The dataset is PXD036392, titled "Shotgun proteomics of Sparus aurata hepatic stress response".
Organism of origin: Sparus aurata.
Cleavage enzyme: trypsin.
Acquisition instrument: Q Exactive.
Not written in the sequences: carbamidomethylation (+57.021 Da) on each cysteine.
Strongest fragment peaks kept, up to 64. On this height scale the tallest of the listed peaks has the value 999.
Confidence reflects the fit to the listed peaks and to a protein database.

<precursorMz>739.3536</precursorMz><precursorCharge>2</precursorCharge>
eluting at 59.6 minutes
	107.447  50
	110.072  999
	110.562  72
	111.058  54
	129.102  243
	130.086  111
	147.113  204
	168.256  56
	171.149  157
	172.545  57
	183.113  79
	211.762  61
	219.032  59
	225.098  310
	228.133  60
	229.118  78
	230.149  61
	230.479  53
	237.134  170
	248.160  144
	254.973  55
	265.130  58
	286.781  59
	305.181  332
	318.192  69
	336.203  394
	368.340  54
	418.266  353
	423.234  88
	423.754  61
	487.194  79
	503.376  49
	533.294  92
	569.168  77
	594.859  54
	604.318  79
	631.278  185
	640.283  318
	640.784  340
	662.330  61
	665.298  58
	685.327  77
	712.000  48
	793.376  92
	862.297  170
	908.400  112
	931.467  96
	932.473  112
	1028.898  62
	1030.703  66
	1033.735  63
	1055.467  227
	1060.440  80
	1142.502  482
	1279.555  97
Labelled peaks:
m/z 147.113: y1+ +K
m/z 248.160: y2+ +T
m/z 305.181: y3+ +G
m/z 418.266: y4+ +I
m/z 533.294: y5+ +D
m/z 662.330: y6+ +E
m/z 793.376: y7+ +M
m/z 908.400: y8+ +D
m/z 1055.467: y9+ +F
m/z 1142.502: y10+ +S
m/z 1279.555: y11+ +H
m/z 640.283: y11++
m/z 336.203: b3+ +VVH
m/z 423.234: b4+ +S
m/z 685.327: b6+ +FD
m/z 1060.440: b9+ +MED
m/z 129.102: y1-H2O+
m/z 130.086: y1-NH3+
m/z 230.149: y2-H2O+
m/z 631.278: y11-H2O++
m/z 318.192: b3-H2O+
m/z 171.149: a2+
m/z 225.098: int. HS
m/z 229.118: int. DI
m/z 237.134: int. VH
m/z 487.194: int. HSFD
m/z 110.072: imm(H)
m/z 640.784: y11++ M+1
Likeliest peptide: VVHSFDMEDIGTK, 99%
PTMs: none
Formula: C64H100N16O22S
Theoretical neutral mass: 1476.6919 Da
Mass error: +0.5 ppm
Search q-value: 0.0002
Order taken from the database: none